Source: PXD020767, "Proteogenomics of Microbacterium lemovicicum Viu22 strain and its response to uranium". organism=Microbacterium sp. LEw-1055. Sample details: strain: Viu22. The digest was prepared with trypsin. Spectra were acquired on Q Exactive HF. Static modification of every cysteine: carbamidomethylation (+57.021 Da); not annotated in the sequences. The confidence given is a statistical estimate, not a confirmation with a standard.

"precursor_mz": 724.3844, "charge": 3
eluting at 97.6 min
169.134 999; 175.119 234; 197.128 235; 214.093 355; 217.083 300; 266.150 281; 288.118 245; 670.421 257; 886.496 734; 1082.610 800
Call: TDAAGGAYPVSVPVTDTIPALR (strong, 90%)
Error: +2.0 ppm | Cleavages seen: 6 of 21 | Measured neutral mass: 2170.131 Da | Order not fixed by the main ion series: T1-D2, A4-V12, P13-V14, T15-D16, T17-L21
Peak identities:
mz,ion
175.12,y(1)
670.42,y(6)
886.50,y(8)
1082.61,y(10)
217.08,b(2)
288.12,b(3)
169.13,int(PV-CO)
197.13,int(PV)